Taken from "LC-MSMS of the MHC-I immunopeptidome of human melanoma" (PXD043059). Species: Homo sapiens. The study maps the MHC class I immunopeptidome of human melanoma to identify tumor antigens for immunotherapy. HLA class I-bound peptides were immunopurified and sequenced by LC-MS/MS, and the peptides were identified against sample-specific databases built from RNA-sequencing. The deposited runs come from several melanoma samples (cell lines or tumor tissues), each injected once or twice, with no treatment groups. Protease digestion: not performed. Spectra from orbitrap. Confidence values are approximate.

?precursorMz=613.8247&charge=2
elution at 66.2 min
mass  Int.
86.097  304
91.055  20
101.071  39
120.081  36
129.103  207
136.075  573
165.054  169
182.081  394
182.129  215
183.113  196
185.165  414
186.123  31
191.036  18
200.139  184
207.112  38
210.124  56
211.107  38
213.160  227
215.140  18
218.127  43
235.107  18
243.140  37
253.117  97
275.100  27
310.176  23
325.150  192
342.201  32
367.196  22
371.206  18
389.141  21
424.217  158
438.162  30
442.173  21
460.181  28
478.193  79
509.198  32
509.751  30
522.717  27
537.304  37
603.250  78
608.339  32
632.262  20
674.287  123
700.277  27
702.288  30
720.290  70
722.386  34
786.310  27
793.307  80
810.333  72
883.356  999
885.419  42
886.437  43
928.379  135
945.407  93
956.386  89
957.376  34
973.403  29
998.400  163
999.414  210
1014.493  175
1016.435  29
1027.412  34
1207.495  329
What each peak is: 182.081: y1, 310.176: y2, 367.196: y3, 424.217: y4, 537.304: y5, 608.339: y6, 722.386: y7, 1014.493: y9, 213.160: b2, 342.201: b3, 185.165: a2, 478.193: int(EYNA), 86.097: imm(L/I), 136.075: imm(Y)
Leading candidate: VLEYNAIGGKY
Reliability: secure, 99%
Modified residues: none
Theoretical neutral mass: 1225.6343 Da
Share of listed intensity explained: 35%
Bond coverage: 9 of 10
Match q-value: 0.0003
Source protein: Farnesyl pyrophosphate synthase (FDPS, P14324)
Location: 114-124
Stretches of unproven order: V1-L2